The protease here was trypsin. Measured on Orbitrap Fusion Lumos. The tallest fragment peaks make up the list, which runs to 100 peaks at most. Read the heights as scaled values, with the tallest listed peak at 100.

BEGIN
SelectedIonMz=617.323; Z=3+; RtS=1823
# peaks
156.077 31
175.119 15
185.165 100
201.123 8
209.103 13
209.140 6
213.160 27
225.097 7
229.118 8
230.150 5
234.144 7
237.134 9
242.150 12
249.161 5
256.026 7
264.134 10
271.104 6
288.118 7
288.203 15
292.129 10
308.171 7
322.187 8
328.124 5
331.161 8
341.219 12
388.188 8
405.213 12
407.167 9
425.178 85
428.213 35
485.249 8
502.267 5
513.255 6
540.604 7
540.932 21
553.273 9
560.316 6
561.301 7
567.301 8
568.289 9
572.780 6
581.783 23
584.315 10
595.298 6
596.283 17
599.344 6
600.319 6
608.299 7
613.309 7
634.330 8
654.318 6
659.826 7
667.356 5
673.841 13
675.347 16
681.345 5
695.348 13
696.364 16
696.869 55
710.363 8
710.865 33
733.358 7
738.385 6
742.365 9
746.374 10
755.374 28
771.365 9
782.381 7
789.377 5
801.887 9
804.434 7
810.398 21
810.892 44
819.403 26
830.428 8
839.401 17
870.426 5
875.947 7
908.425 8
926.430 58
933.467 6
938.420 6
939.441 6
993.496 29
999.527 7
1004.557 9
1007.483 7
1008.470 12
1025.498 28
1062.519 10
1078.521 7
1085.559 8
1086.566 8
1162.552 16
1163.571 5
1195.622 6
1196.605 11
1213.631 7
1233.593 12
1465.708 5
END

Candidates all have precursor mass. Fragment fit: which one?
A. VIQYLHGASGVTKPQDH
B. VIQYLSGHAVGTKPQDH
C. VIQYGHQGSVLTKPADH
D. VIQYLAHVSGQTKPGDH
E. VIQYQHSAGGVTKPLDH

D, namely VIQYLAHVSGQTKPGDH. Series b and y, matched ions: 9 for A, 10 for B, 9 for C, 20 for D and 8 for E.

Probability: 0.99
Fragment ions: 156.08 -> y1, 185.17 -> a2, 209.10 -> internal AH, 209.14 -> internal HV-28, 213.16 -> b2, 230.15 -> internal TK, 237.13 -> internal HV, 242.15 -> internal IQ, 264.13 -> internal QY-28, 271.10 -> y2, 292.13 -> internal QY, 308.17 -> internal AHV, 322.19 -> internal LAH, 328.12 -> y3, 341.22 -> b3, 405.21 -> internal IQY, 407.17 -> y4-18, 425.18 -> y4, 485.25 -> internal YLAH, 513.26 -> y10^2+, 553.27 -> y5, 572.78 -> y11-18^2+, 581.78 -> y11^2+, 608.30 -> y12-18^2+, 654.32 -> y6, 673.84 -> y13^2+, 746.37 -> y14-18^2+, 755.37 -> y14^2+, 782.38 -> y7, 810.40 -> y15-18^2+, 810.89 -> y15-17^2+, 819.40 -> y15^2+, 839.40 -> y8, 875.95 -> y16^2+, 908.43 -> y9-18, 926.43 -> y9, 1007.48 -> y10-18, 1008.47 -> y10-17, 1025.50 -> y10, 1162.55 -> y11, 1233.59 -> y12